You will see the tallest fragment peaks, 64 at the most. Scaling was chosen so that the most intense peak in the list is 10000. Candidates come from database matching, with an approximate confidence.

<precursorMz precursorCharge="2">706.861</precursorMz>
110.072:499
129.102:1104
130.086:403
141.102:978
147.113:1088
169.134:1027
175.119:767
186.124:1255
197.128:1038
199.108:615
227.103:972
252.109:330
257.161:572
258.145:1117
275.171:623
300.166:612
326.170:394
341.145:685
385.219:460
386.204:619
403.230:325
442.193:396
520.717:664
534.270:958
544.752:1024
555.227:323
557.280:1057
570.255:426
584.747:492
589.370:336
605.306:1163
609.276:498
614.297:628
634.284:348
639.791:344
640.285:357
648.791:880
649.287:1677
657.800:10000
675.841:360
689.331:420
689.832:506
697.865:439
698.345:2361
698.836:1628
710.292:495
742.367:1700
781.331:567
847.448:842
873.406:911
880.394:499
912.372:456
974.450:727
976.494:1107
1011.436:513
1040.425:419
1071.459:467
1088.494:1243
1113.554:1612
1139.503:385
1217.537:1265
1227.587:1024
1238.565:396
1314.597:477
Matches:
1. [Carbamidomethyl]-KNHEEEISTLR | medium
2. K[Carbamidomethyl]NHEEEISTLR | very low
The peaks do not settle the modification site.
From protein: Keratin, type I cytoskeletal 19 (KRT19, P08727)
Location: 216-226
Protein's organism: Homo sapiens
Precursor neutral mass: 1411.707 Da
Ion assignments under the best match: 175.119 y1, 589.370 y5, 847.448 y7, 976.494 y8, 1113.554 y9, 557.280 y9^2, 1227.587 y10, 614.297 y10^2, 186.124 b1, 300.166 b2, 698.345 precursor-NH3^2, 110.072 imm H

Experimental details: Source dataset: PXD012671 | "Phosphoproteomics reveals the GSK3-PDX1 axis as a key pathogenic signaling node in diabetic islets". The study covers Homo sapiens and Mus musculus. Experimental condition: material: pancreatic islets. Proteins were subjected to digestion with trypsin. Setup: Q Exactive, HCD.